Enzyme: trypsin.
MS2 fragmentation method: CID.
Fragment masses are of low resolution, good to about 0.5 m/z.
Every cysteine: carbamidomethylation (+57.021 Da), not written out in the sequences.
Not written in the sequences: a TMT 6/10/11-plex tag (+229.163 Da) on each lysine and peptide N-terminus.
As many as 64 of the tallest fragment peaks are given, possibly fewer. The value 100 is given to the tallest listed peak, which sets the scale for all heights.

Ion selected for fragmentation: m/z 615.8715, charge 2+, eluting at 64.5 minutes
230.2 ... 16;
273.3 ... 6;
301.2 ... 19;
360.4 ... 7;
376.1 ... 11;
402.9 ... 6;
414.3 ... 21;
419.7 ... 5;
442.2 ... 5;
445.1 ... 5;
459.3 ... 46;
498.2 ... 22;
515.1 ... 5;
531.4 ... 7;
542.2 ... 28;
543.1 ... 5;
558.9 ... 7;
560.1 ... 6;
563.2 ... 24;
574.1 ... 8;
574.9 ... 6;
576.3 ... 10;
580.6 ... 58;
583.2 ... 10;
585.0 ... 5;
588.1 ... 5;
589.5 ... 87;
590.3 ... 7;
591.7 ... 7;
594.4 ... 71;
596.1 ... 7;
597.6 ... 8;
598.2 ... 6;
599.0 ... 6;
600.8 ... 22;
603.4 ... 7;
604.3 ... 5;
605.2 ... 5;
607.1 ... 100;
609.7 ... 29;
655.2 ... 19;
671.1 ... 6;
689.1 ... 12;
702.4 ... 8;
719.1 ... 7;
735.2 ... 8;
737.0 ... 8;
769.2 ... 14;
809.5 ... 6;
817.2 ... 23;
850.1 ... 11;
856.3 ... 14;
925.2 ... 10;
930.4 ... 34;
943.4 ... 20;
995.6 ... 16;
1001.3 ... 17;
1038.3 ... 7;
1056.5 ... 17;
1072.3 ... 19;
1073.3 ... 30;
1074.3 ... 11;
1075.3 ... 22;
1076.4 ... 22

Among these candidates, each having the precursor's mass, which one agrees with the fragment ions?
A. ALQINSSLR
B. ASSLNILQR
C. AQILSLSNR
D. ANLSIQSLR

A; ALQINSSLR. How many b and y ions does each candidate match? 12 for A, 5 for B, 8 for C and 5 for D.

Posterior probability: 0.99
Fragment assignments: b1 301.2, b2 414.3, y4-NH3 445.1, b3 542.2, b3 isotope 543.1, y5 576.3, precursor-H2O^2+ 607.1, b4 655.2, y6-H2O 671.1, y6 689.1, b5 769.2, y7 817.2, b6 856.3, y8 930.4, b7 943.4, b8-H2O 1038.3, b8 1056.5